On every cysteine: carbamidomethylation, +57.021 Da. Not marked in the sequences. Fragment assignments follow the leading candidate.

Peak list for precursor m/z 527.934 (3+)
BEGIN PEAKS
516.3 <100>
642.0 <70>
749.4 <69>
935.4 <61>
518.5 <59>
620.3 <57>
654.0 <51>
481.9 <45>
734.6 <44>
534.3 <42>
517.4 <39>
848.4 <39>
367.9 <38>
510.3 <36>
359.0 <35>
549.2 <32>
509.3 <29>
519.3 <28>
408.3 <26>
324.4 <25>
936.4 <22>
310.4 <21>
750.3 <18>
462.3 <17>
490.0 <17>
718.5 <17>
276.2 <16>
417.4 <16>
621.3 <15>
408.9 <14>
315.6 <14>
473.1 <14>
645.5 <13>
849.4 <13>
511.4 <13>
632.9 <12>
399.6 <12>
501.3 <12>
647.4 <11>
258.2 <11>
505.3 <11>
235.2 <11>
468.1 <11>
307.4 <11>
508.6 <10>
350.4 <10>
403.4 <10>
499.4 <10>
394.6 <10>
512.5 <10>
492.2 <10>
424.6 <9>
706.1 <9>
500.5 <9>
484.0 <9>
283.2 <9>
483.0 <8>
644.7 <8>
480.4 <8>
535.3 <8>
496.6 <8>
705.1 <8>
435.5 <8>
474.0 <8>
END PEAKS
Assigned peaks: y2 at 276.2 | b6(2+) at 324.4 | b7(2+) at 367.9 | b8-H2O(2+) at 408.3 | b8(2+) at 417.4 | y4 at 462.3 | b9(2+) at 481.9 | b5 at 534.3 | b5 M+1 at 535.3 | y5 at 549.2 | y6 at 620.3 | y6 M+1 at 621.3 | y12(2+) at 642.0 | b6 at 647.4 | b13(2+) at 654.0 | y13(2+) at 706.1 | b14(2+) at 718.5 | y14(2+) at 734.6 | y7 at 749.4 | y7 M+1 at 750.3 | y8 at 848.4 | y8 M+1 at 849.4 | y9 at 935.4 | y9 M+1 at 936.4
Peptide: NGKPHISVEASGEEK
Confidence in the match: 99%
Chemical formula: C66H108N20O25
Share of listed intensity explained: 53%
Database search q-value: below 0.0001
From protein: Endoplasmic reticulum chaperone BIP (GRP78, Q75W49)
Organism: Magallana gigas
Neutral mass: 1580.780 Da
Residues whose order the peaks leave open: P4-H5, G12-E13

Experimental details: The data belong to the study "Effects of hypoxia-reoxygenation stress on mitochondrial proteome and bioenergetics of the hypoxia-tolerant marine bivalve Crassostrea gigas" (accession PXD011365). This sample is of Magallana gigas origin. Digestion of the proteins employed trypsin. Low-resolution MS/MS; allow 0.5 m/z on fragment masses.